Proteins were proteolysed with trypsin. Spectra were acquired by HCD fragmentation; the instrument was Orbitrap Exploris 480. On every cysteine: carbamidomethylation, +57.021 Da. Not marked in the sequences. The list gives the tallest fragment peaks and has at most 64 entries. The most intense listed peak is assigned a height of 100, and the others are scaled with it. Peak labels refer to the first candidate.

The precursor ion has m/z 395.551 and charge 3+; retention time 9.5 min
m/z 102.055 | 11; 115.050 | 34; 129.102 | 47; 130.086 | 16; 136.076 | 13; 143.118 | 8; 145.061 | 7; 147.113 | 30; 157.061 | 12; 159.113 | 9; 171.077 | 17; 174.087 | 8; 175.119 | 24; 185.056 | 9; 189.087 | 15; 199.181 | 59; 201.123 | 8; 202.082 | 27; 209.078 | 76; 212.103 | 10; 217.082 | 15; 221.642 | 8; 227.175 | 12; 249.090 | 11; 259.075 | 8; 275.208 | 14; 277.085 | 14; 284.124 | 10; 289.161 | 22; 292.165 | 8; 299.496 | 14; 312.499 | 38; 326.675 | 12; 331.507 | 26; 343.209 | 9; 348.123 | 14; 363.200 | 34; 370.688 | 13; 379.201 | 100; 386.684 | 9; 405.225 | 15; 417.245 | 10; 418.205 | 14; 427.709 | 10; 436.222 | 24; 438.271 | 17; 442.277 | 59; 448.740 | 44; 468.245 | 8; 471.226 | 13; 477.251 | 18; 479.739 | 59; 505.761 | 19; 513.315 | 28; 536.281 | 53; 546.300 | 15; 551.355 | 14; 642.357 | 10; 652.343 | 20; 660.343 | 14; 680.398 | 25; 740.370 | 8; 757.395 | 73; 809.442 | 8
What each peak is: 175.119 y1 +R, 289.161 y2 +N, 418.205 y3 +E, 546.300 y4 +K, 660.343 y5 +N, 757.395 y6 +P, 379.201 y6^2, 436.222 y7^2 +N, 479.739 y8^2 +S, 536.281 y9^2 +L, 227.175 b2 +LL, 740.370 y6-17, 370.688 y6-17^2, 427.709 y7-17^2, 471.226 y8-17^2, 199.181 a2, 174.087 internal SN-28, 201.123 internal LS, 202.082 internal SN, 212.103 internal NP, 102.055 immonium E
First choice: LLSNPNKENR (99%)
Explained intensity: 41% | Observed mass: 1183.631 Da | Order not shown by the fragments: none
Likely co-fragmented peptide: M(ox)EAPAVR, charge 2, m/z 395.20; its peaks: 277.085 b2, 348.123 b3, 442.277 y4, 513.315 y5, 642.357 y6